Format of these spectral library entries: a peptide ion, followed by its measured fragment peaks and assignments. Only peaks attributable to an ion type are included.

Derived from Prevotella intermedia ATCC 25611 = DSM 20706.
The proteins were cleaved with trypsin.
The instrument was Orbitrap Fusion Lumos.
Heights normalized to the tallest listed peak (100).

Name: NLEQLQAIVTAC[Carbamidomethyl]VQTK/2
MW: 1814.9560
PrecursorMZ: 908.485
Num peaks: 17
129.102 22 y1-18
200.139 81 a2
228.134 100 b2
357.177 62 b3
376.219 23 y3
475.288 22 y4
485.237 32 b4
598.319 23 b5
635.318 45 y5
706.356 29 y6
807.404 54 y7
906.470 65 y8
1019.556 41 y9
1090.592 57 y10
1201.631 20 y11-17
1218.649 34 y11
1331.732 22 y12
Probability correct: 0.99

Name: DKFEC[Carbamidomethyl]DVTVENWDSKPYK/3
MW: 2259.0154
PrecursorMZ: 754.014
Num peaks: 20
120.081 21 imm. F
129.102 100 y1-18
130.086 13 y1-17
136.076 17 imm. Y
147.113 31 y1
159.092 13 imm. W
216.135 8 a2
226.119 21 b2-18
244.129 18 b2
391.200 6 b3
407.230 28 y3
535.326 7 y4
622.358 12 y5
737.388 12 y6
795.302 11 b6
894.371 9 b7
923.471 10 y7
977.409 11 b8-18
1037.511 13 y8
1166.557 11 y9
Probability correct: 0.99

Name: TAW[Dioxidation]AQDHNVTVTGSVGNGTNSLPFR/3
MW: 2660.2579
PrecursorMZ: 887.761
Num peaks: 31
110.071 37 imm. H
120.081 31 imm. F
145.097 16 a2
173.092 13 b2
173.128 15 internal VT-28
175.119 46 y1
183.113 12 internal VT-18
201.123 18 internal VT
216.098 10 internal TN
245.128 16 internal PF
391.161 10 b3
402.213 12 y3-17
419.241 47 y3
532.326 13 y4
619.358 14 y5
733.400 16 y6
891.469 30 y8
956.386 16 b8
1005.509 31 y9
1045.511 23 y10-17
1055.459 23 b9
1062.534 100 y10
1138.499 18 b10-18
1139.481 12 b10-17
1156.502 19 b10
1161.597 21 y11
1170.557 11 b23(2+)
1237.558 17 b11-18
1248.641 11 y12
1305.658 19 y13
1406.707 18 y14
Probability correct: 0.90